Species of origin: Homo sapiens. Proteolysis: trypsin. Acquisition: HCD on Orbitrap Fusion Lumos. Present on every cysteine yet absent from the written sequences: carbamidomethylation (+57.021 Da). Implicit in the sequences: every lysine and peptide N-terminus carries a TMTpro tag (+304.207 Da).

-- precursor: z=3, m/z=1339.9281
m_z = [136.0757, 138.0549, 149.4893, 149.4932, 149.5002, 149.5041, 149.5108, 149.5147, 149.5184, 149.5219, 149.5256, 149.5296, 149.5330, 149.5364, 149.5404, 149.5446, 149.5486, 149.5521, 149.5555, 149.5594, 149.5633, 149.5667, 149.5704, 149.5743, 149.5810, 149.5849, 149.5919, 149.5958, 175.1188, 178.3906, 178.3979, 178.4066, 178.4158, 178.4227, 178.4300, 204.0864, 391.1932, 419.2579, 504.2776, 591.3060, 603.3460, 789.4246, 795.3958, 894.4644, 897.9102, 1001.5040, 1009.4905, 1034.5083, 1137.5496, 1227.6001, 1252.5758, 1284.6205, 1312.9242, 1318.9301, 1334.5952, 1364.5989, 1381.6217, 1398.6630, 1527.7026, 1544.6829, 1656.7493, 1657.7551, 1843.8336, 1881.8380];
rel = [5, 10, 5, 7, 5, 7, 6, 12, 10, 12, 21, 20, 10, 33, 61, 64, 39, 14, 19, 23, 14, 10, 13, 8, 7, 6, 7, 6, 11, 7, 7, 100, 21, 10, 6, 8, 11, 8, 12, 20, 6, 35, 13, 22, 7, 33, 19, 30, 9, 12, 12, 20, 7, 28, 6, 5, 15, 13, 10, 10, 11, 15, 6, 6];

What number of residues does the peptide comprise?
Length: 32 residues.

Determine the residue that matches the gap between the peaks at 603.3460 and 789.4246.
With a residue mass of 186.0793, tryptophan (W) matches the gap of 186.0786.

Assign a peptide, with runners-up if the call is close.
1. NGDGFVDQDEYIADM(+15.99)FSHEENGPEPDWVLSER (99%)

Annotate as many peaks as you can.
136.0757 is imm(Y), 175.1188 is y1, 391.1932 is y3, 419.2579 is b1, 504.2776 is y4, 591.3060 is b3, 603.3460 is y5, 789.4246 is y6, 795.3958 is b5, 894.4644 is b6, 1001.5040 is y8, 1009.4905 is b7, 1137.5496 is b8, 1227.6001 is y10, 1252.5758 is b9, 1284.6205 is y11, 1364.5989 is b10-NH3, 1381.6217 is b10, 1398.6630 is y12, 1527.7026 is y13, 1544.6829 is b11, 1656.7493 is y14, 1657.7551 is b12, 1843.8336 is b14

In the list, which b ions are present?
b1, b3, b5, b6, b7, b8, b9, b10, b11, b12 and b14.

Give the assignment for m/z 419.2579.
You are looking at b1 at m/z 419.2579, which corresponds to the first residue (N), charge 1+.

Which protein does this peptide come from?
Reticulocalbin-1 (RCN1, Q15293), residues 218 to 249.

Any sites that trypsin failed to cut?
None present.